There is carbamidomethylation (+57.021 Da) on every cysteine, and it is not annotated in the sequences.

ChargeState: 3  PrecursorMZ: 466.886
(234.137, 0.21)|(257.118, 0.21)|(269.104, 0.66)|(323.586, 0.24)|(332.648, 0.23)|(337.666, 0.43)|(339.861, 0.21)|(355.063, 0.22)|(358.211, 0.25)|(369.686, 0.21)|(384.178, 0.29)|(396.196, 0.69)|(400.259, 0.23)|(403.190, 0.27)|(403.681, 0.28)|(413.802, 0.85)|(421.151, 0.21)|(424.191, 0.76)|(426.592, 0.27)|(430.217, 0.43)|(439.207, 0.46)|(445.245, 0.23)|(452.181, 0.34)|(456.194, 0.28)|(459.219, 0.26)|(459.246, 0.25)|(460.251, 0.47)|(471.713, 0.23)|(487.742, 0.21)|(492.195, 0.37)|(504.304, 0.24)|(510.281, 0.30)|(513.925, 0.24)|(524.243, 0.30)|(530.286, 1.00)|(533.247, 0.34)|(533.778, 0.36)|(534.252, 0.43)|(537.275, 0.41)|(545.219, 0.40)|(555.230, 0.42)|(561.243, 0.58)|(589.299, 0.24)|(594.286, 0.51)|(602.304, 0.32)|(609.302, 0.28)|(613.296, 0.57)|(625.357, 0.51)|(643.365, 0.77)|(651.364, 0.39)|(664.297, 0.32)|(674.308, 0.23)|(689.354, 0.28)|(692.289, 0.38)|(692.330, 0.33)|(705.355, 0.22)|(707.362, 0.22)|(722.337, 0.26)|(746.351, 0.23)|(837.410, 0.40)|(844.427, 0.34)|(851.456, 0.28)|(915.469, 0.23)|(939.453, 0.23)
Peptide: MHSQAHLATGAM[+15.9949]K
How sure: good, 90%
Monoisotopic mass: 1397.6544 Da
Cleavages seen: 5 of 12
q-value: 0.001
Ions assigned:
594.286	y6
707.362	y7
844.427	y8
915.469	y9
269.104	b2
555.230	b5
692.289	b6
403.190	b7^2
530.286	y6-CH4SO
689.354	y7-H2O
664.297	a6

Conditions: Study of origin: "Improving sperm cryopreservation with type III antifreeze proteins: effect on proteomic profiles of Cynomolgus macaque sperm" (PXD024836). Recorded for this sample: organism: Macaca fascicularis; material: sperm. enzyme=trypsin. The instrument was timsTOF Pro.